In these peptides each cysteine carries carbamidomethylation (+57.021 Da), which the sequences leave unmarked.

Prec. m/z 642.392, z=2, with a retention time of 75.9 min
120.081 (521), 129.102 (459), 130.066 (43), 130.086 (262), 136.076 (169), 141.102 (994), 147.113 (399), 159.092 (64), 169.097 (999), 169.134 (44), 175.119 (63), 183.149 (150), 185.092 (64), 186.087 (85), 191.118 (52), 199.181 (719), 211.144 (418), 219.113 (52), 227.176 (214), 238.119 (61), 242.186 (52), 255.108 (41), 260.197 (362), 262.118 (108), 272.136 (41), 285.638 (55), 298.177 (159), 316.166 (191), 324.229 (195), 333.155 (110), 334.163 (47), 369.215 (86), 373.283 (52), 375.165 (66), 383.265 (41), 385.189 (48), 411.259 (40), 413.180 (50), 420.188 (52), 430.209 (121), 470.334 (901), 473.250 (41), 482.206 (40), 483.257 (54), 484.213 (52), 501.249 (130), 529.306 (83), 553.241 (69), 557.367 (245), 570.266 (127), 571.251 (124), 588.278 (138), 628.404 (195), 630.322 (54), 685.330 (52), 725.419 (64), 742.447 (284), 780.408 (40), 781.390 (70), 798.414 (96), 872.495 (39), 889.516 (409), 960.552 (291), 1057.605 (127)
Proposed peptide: ILPAFNASPLIK
Confidence: 99%
Modifications: none; Calculated mass: 1282.7649 Da; Backbone bonds with an ion: 10 of 11; Organism: Treponema denticola; Neutral mass: 1282.769 Da
Ions assigned:
Imm-F: 120.081
y1-H2O: 129.102
y1-NH3: 130.086
internal PA-CO: 141.102
y1: 147.113
internal PA: 169.097
internal LP-CO: 183.149
internal SP: 185.092
internal NA: 186.087
internal AF-CO: 191.118
a2: 199.181
internal LP: 211.144
internal AF: 219.113
b2: 227.176
y2-H2O: 242.186
y2: 260.197
internal FN: 262.118
internal SPL: 298.177
internal PAF: 316.166
b3: 324.229
internal AFN: 333.155
internal ASPL: 369.215
y3: 373.283
internal SPLI: 411.259
internal FNAS: 420.188
internal PAFN: 430.209
y4: 470.334
internal PAFNA: 501.249
y10(2+): 529.306
y5: 557.367
internal PAFNAS: 588.278
y6: 628.404
y7-NH3: 725.419
y7: 742.447
y8-NH3: 872.495
y8: 889.516
y9: 960.552
y10: 1057.605

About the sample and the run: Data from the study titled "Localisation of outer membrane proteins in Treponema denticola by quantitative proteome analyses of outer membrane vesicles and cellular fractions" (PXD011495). In terms of species, the sample is from Treponema denticola ATCC 35405. The sample: strain: ATCC 35405. Cleaved with trypsin. Spectra from Q Exactive, fragmentation method HCD.